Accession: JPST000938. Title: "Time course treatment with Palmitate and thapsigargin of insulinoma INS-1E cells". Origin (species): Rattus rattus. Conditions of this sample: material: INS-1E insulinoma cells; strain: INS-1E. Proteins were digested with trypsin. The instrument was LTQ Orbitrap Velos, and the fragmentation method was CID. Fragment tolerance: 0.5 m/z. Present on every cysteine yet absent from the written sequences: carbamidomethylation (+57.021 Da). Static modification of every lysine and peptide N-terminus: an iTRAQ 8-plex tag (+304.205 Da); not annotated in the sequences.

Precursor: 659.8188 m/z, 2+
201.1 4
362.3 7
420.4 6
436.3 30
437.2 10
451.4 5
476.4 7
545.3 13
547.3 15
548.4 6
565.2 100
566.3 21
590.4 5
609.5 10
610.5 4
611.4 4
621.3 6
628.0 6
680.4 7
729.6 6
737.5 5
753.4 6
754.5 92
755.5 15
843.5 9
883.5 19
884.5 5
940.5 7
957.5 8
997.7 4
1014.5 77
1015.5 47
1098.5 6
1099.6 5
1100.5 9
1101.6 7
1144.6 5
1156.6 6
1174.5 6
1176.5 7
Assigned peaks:
565.2 y5
754.5 b4
436.3 y4
566.3 y5+i
883.5 b5
755.5 b4+i
547.3 y5-H2O
437.2 y4+i
843.5 y7
957.5 y8
476.4 b2
940.5 b6
680.4 y6
621.3 b3-H2O
884.5 b5+i
1144.6 b8
737.5 b4-NH3
Call: GNYDEGFGR
Assignment confidence: very high, 99%
PTMs: only the fixed ones | Chemical formula: C50[13C]7H83N16[15N]O19 | Precursor error: -2.0 ppm | Explained intensity: 58% | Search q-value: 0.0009 | Protein match: LIM domain-containing protein 2 (Limd2, Q4KM31) | Measured neutral mass: 1317.623 Da | Order taken from the database: F7-G8